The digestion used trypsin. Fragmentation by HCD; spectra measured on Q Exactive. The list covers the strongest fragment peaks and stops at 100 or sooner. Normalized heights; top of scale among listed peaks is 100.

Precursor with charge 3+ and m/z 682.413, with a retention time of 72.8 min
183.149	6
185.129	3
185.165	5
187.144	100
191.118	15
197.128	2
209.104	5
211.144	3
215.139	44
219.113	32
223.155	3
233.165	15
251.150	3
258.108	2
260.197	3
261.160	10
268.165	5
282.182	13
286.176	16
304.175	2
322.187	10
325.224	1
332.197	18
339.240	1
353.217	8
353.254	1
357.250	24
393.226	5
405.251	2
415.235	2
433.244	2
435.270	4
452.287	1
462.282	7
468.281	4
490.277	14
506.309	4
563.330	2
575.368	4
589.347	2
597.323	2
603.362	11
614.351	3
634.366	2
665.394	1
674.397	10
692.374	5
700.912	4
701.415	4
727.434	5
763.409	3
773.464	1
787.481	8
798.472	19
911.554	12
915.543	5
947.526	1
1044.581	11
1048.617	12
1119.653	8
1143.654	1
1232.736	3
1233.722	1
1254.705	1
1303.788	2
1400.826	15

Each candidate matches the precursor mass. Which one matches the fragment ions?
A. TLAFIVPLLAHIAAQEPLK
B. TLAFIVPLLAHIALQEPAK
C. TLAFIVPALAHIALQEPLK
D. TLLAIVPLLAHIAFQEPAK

(C)
Matches among the b and y ions: 9 for A, 6 for B, 14 for C and 1 for D.

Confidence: 99%
Peak identities: internal PL-CO at 183.149 | internal LA at 185.129 | a2 at 187.144 | internal AF-CO at 191.118 | b2-H2O at 197.128 | internal AH at 209.104 | internal PL at 211.144 | b2 at 215.139 | internal AF at 219.113 | internal HI-CO at 223.155 | internal FI-CO at 233.165 | internal HI at 251.150 | internal QE at 258.108 | y2 at 260.197 | internal FI at 261.160 | b3-H2O at 268.165 | internal PAL at 282.182 | b3 at 286.176 | internal LAH at 322.187 | internal LAF at 332.197 | y3-H2O at 339.240 | internal PALA at 353.217 | y3 at 357.250 | internal ALAH at 393.226 | a4 at 405.251 | b4-H2O at 415.235 | b4 at 433.244 | internal LAHI at 435.270 | y4-H2O at 468.281 | internal PALAH at 490.277 | y5-NH3 at 597.323 | internal PALAHI at 603.362 | y5 at 614.351 | y13^2 at 700.912 | y13^2+i at 701.415 | y6 at 727.434 | y7 at 798.472 | y8 at 911.554 | y9 at 1048.617 | y10 at 1119.653 | y11 at 1232.736 | y13 at 1400.826